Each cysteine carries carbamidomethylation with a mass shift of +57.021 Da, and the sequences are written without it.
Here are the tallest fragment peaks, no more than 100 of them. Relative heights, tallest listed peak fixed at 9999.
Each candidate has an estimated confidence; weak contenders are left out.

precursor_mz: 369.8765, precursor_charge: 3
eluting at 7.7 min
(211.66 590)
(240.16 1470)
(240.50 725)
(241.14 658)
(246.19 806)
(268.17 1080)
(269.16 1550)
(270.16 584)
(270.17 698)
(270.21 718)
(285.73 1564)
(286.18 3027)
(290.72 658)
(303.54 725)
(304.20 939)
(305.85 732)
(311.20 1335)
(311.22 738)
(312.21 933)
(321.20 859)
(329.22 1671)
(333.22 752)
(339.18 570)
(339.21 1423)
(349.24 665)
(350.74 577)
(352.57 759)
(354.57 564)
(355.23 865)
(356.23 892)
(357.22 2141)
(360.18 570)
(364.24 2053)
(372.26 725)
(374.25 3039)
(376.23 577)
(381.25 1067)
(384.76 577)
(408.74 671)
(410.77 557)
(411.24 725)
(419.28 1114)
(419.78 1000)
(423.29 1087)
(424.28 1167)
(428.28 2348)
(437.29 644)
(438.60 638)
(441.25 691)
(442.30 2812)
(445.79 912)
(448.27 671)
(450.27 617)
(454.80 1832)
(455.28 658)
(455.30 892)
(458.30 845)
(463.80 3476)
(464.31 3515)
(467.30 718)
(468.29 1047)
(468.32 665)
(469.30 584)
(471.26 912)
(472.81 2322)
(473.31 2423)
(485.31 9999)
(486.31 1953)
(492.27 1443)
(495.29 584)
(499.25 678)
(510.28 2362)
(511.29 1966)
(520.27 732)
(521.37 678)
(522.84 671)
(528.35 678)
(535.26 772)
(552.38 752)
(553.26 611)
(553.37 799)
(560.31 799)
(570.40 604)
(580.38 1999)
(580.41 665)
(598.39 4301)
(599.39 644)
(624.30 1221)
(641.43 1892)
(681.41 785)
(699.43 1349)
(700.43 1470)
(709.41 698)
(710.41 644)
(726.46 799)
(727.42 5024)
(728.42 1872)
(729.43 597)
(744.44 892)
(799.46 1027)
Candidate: ERAKIEKAY, probability 0.99
PTMs: none
Calculated mass: 1106.6084 Da
Mass error: -0.7 ppm
Intensity explained: 35%
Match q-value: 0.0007
Species: Homo sapiens
Specificity: one end was not made by the enzyme
Residues the ladder does not order: E1-R2
Peak labels: 268.17 b2-H2O | 286.18 b2 | 329.22 a3 | 339.21 b3-H2O | 357.22 b3 | 376.23 y6^2 | 381.25 y3 | 428.28 b7^2 | 463.80 b8^2 | 485.31 b4 | 486.31 b4 13C | 510.28 y4 | 580.38 b5-H2O | 598.39 b5 | 599.39 b5 13C | 727.42 b6 | 728.42 b6 13C

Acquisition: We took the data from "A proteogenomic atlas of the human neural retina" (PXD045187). The sample material stems from Homo sapiens. Conditions of this sample: material: neural retina; clinical group: healthy (no visual impairment). The enzyme used for digestion was chymotrypsin. These spectra were measured on timsTOF Pro 2. Fragments were measured at unit resolution, so match them within 0.5 m/z.